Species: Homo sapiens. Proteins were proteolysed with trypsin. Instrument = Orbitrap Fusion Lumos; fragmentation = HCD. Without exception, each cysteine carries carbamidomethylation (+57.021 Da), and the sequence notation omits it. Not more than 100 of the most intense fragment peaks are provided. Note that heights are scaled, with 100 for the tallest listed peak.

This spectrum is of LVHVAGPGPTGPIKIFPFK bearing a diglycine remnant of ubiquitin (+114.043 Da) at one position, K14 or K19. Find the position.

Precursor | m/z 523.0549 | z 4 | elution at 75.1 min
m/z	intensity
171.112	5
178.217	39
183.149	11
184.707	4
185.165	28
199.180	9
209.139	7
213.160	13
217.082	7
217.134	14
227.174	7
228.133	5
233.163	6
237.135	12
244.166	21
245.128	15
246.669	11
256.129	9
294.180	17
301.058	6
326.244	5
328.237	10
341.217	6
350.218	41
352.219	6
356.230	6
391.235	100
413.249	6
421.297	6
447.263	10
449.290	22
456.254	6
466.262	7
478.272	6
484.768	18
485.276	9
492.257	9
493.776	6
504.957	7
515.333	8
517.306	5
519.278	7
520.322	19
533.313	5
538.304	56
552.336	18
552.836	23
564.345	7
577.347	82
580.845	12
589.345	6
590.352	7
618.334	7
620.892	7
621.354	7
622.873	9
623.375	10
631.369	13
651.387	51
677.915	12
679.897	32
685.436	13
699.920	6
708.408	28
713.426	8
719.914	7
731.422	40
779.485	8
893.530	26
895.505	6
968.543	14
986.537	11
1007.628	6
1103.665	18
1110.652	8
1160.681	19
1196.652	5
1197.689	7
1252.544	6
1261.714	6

It is on K14, making the peptide LVHVAGPGPTGPIK(gg)IFPFK. Ion(s) y3+ at 391.235, y4+ at 538.304 and y5+ at 651.387: match for K14, no match for K19.

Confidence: very high
Labelled peaks:
391.235 y3+
577.347 b6+
538.304 y4+
651.387 y5+
350.218 b3+
731.422 b8+
679.897 y11++
185.165 a2+
708.408 y12++
893.530 y6+
552.836 y8++ 13C
449.290 b4+
1160.681 y9+
520.322 b5+
552.336 y8++
484.768 b11-H2O++
1103.665 y8+
294.180 y2+
245.128 int. FP
217.134 int. FP-CO
968.543 b11-H2O+
213.160 b2+
631.369 y10++
237.135 int. VH
580.845 y9++
986.537 b11+
328.237 int. IK(gg)-CO
447.263 y6++
256.129 int. GPT
719.914 b14++
504.957 y13+++
209.139 int. VH-CO
456.254 b10-H2O++
493.776 b11++
356.230 int. IK(gg)
171.112 int. VA
228.133 int. VAG